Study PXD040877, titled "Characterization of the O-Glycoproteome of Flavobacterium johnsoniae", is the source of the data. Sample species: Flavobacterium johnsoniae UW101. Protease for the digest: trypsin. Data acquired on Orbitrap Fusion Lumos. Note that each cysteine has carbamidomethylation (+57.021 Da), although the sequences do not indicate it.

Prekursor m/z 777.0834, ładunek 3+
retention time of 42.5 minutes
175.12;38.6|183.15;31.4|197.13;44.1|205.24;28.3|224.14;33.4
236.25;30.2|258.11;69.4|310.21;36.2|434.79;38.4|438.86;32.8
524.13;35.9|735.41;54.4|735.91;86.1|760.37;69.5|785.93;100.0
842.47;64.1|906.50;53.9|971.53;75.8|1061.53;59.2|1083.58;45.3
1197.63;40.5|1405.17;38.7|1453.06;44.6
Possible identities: {"TSSLEQLTGVVNPLIW[Dioxidation]EVRR": 0.35, "another sequence or form": 0.65}
Precursor neutral mass: 2328.228 Da
Assignments: 175.12 [y1], 258.11 [b3-18], 735.41 [y12(2+)], 735.91 [y12(2+)+i], 760.37 [y5-17], 785.93 [y13(2+)], 842.47 [y14(2+)], 906.50 [y15(2+)], 1083.58 [y8-17], 1197.63 [y9-17]